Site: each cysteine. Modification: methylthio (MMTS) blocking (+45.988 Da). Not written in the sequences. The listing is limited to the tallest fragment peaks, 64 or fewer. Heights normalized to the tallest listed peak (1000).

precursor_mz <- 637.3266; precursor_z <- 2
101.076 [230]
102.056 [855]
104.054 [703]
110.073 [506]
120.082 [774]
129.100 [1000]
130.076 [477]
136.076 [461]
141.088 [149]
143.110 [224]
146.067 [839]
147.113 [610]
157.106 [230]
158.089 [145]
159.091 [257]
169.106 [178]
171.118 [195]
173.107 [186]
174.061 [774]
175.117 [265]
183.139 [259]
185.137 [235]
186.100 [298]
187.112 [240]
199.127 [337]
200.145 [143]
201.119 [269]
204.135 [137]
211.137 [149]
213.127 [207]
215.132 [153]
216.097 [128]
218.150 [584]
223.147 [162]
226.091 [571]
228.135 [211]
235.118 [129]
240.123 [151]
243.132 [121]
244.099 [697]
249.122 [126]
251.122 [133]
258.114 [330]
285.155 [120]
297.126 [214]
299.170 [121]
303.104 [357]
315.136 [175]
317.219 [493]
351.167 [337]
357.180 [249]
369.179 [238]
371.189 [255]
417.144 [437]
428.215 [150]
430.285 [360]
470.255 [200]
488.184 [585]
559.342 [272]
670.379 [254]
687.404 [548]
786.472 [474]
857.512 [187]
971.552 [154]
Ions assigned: 102.056: imm E; 174.061: b1+; 104.054: imm M; 147.113: y1+; 488.184: b4+; 218.150: y2+; 687.404: y6+; 317.219: y3+; 786.472: y7+; 417.144: b3+; 303.104: b2+; 559.342: y5+; 670.379: y6-NH3+; 357.180: internal VQE; 857.512: y8+; 971.552: y9+; 428.215: internal AVQE; 299.170: internal AVQ; 285.155: internal NAV
Call: [Acetyl]-MENAVQEIVAK (prob. 99%)
Mods: acetylation on the N-terminus
Chemical formula: C54H92N14O19S
Share of listed intensity explained: 38%
Backbone bonds with an ion: 9 of 10
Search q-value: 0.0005
Measured neutral mass: 1272.639 Da
Residues whose order the peaks leave open: E7-I8

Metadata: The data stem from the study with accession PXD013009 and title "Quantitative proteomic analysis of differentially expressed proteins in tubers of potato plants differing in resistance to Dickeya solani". The sample originates from Solanum tuberosum. Recorded for this sample: material: tuber tissue. The digesting enzyme was trypsin. Instrument of acquisition: Q Exactive.